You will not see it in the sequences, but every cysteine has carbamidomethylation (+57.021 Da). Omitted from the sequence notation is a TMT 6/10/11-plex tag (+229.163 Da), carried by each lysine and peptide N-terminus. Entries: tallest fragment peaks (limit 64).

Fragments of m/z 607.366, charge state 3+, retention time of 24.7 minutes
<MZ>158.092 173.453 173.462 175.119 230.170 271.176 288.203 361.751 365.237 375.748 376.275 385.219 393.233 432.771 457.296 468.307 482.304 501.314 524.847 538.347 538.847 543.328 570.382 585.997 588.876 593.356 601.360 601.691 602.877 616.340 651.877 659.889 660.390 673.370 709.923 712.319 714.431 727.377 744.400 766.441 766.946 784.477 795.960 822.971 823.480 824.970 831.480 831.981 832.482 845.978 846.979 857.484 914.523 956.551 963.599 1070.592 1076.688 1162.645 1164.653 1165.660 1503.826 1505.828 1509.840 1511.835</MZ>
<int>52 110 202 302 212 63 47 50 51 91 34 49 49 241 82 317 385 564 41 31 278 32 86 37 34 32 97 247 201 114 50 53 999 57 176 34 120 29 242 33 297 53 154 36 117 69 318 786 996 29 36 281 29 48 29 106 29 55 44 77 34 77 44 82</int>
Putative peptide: YKNVLQDVNLR - 99%
Modified residues: only the fixed ones; Formula: C76[13C]8H140N20[15N]2O22; Measured neutral mass: 1819.076 Da; Order taken from the database: none
Peak annotations: 175.119 is y1 +R; 288.203 is y2 +L; 501.314 is y4 +VN; 616.340 is y5 +D; 744.400 is y6 +Q; 857.484 is y7 +L; 956.551 is y8 +V; 1070.592 is y9 +N; 714.431 is y10^2 +K; 393.233 is b1 +Y; 375.748 is b2^2 +K; 432.771 is b3^2 +N; 963.599 is b4 +V; 482.304 is b4^2; 1076.688 is b5 +L; 538.847 is b5^2; 602.877 is b6^2 +Q; 660.390 is b7^2 +D; 709.923 is b8^2 +V; 766.946 is b9^2 +N; 823.480 is b10^2 +L; 158.092 is y1-NH3; 271.176 is y2-NH3; 385.219 is y3-NH3; 727.377 is y6-NH3; 651.877 is b7-NH3^2; 365.237 is a1; 601.360 is precursor-H2O^3; 601.691 is precursor-NH3^3; 230.170 is cleaved tag

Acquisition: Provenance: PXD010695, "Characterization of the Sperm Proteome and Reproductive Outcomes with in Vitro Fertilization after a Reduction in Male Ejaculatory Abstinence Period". Sample species: Homo sapiens. Recorded for this sample: material: sperm from semen; clinical group: normal. Enzyme used for proteolysis: trypsin. Fragment spectra were generated by HCD and measured on Orbitrap Fusion.